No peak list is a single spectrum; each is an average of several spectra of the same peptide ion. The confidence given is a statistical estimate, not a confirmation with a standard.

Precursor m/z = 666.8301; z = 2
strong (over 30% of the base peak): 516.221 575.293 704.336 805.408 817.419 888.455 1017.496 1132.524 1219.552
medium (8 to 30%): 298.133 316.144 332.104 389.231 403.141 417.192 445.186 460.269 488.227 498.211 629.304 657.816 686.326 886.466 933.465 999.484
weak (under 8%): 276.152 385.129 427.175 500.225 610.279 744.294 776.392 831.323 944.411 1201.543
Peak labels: 276.152 is y2, 298.133 is b3-H2O, 316.144 is b3, 332.104 is int(SDE), 389.231 is y3, 403.141 is int(SDEA), 417.192 is a4, 427.175 is b4-H2O, 445.186 is b4, 460.269 is y4, 488.227 is a5, 498.211 is b5-H2O, 516.221 is b5, 575.293 is y5, 610.279 is y11^2+, 629.304 is b6, 657.816 is p-H2O^2+, 686.326 is y6-H2O, 704.336 is y6, 817.419 is y7, 888.455 is y8, 944.411 is b9, 999.484 is y9-H2O, 1017.496 is y9, 1132.524 is y10, 1201.543 is y11-H2O, 1219.552 is y11
Assignment: LSDEAIEDALEK (0.99)
Mods: none
Explained intensity: 87%
Backbone bonds with an ion: 10 of 11

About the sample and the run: The sample was prepared from Zea mays. Fragmentation by CID.